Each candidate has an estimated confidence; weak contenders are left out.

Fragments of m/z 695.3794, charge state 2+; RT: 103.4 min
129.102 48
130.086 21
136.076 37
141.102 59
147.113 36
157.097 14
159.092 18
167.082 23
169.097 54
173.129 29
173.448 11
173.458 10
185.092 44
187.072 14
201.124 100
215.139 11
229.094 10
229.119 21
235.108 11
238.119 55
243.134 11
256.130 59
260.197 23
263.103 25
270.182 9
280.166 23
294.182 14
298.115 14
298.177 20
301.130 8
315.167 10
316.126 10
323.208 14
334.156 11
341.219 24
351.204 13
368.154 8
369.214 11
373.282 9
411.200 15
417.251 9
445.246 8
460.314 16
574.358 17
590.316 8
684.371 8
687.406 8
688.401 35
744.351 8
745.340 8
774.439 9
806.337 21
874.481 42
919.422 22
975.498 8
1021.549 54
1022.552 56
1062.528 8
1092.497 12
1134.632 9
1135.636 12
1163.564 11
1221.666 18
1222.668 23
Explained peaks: 141.102 (a2), 256.130 (b3), 1022.552 (y8 isotope), 238.119 (b3-H2O), 169.097 (b2), 1021.549 (y8), 129.102 (y1-H2O), 874.481 (y7), 147.113 (y1), 688.401 (y6), 341.219 (a4), 260.197 (y2), 280.166 (int PSI-H2O), 1222.668 (y10 isotope), 130.086 (y1-NH3), 298.177 (int PSI), 1221.666 (y10), 159.092 (imm(W)), 574.358 (y5), 460.314 (y4), 298.115 (int NNS-H2O), 351.204 (b4-H2O), 1135.636 (y9 isotope), 369.214 (b4), 315.167 (int NSL), 316.126 (int NNS), 1134.632 (y9), 373.282 (y3), 445.246 (int PSIF)
Rank 1: APSIFWNNSLIK (prob. 0.99)
Modifications: none; Chemical formula: C66H100N16O17; Matched intensity: 57%; From protein: TrkA N-terminal domain protein (ktrA, D5RFL6); Position in protein: 154-165; Protein's organism: Fusobacterium nucleatum; Precursor neutral mass: 1388.744 Da; Order not shown by the fragments: A1-P2

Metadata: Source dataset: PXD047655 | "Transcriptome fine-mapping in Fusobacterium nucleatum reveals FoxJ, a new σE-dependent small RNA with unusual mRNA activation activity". Sampled organism(s): Fusobacterium nucleatum subsp. nucleatum ATCC 23726. Sample details: strain: ATCC 23726; material: cells; genome: NZ_CP028109.1. Proteins were subjected to digestion with trypsin. Note that the data were acquired on Orbitrap Fusion with HCD fragmentation.